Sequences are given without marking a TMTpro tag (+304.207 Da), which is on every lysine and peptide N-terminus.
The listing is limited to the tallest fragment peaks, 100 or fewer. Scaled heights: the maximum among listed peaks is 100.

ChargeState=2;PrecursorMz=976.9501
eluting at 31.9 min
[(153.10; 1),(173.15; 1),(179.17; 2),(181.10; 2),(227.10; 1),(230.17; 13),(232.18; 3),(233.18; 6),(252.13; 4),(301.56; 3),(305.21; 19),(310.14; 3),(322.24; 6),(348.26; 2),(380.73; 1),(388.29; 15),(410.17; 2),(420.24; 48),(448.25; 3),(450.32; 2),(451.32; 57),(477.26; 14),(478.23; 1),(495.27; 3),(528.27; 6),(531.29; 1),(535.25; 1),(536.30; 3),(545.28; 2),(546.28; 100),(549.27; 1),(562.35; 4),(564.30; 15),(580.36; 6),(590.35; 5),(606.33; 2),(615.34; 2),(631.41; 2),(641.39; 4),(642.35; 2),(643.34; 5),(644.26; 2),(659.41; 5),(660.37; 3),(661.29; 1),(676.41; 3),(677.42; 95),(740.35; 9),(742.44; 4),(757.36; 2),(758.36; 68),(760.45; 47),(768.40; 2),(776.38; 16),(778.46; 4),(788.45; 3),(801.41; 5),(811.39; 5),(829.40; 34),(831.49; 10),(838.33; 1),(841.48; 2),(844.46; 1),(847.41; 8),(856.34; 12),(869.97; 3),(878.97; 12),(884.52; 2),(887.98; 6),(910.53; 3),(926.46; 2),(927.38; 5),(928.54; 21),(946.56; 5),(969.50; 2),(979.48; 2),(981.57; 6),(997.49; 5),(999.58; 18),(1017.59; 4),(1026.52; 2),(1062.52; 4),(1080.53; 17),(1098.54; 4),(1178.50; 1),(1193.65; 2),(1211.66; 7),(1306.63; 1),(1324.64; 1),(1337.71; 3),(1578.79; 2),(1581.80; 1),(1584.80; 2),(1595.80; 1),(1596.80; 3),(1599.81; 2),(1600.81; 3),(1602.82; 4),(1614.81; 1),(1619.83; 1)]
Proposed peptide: DGS(ph)PDAPAT(ph)PEK (0.99)
Calculated mass: 1951.8827 Da
Precursor error: +1.5 ppm
Backbone bonds with an ion: 8 of 11
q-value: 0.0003
Source protein: Microtubule-associated protein 2 (Map2, P20357)
Taxon: Mus musculus
Neutral mass: 1951.886 Da
Order not shown by the fragments: P4-D5, P7-T9
Fragment ions: b3-H3PO4+ at 546.28; y3+ at 677.42; b5-H3PO4+ at 758.36; y1+ at 451.32; b1+ at 420.24; y4-H3PO4+ at 760.45; b6-H3PO4+ at 829.40; y6-H3PO4+ at 928.54; tag ion at 305.21; y7-H3PO4+ at 999.58; y7-NH3+ at 1080.53; b2+ at 477.26; b5+ at 856.34; y5-H3PO4+ at 831.49; y9-H3PO4+ at 1211.66; y2+ at 580.36; b6+ at 927.38; y3-H2O+ at 659.41; b8-H3PO4+ at 997.49; b4-H3PO4+ at 643.34; y2-H2O+ at 562.35; b7-H3PO4+ at 926.46; b3+ at 644.26; y6+ at 1026.52; y9-H3PO4++ at 606.33; b9-H3PO4+ at 1178.50; b5-H2O+ at 838.33; internal PE at 227.10

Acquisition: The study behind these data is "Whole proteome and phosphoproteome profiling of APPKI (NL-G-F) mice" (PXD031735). The biological source of the sample is Mus musculus. Sample details: material: brain. Protein digestion was performed with trypsin. MS instrument: Q Exactive HF | fragmentation: HCD.